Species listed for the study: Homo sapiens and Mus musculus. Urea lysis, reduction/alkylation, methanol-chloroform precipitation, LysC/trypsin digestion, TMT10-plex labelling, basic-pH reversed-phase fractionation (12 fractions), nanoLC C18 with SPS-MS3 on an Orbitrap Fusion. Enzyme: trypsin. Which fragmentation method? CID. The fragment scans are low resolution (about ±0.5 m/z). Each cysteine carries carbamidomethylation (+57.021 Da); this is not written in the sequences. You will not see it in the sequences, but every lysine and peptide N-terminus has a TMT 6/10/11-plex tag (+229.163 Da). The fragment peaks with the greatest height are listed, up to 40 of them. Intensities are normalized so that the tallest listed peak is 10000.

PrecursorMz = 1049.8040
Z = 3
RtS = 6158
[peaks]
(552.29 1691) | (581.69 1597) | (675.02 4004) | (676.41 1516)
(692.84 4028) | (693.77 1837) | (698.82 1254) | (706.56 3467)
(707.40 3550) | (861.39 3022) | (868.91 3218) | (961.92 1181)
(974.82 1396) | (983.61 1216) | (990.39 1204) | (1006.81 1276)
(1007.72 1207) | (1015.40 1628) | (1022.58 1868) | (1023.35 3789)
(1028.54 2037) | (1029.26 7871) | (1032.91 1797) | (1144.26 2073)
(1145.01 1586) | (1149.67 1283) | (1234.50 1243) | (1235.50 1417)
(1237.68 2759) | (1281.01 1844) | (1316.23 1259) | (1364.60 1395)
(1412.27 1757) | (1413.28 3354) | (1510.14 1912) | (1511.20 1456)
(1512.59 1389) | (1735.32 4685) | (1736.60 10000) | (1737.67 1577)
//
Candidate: ANHGPGMAM[Oxidation]NWPQFEDEEWSADLNR
Estimated probability: 0.50
Other possibilities: ANHGPGM[Oxidation]AMNWPQFEDEEWSADLNR, probability 0.50
Protein: Protein kinase C and casein kinase substrate in neurons 2 (Pacsin2, A0A338P6P7); Residues: 21-45; Measured neutral mass: 3146.390 Da
Fragment annotation (first sequence):
m/z 552.29: b3
m/z 675.02: y6
m/z 706.56: b5
m/z 861.39: y7
m/z 961.92: y15^2
m/z 990.39: y8
m/z 1015.40: b16^2
m/z 1144.26: b18^2
m/z 1234.50: y10
m/z 1281.01: b20^2
m/z 1316.23: b21^2
m/z 1364.60: b22-H2O^2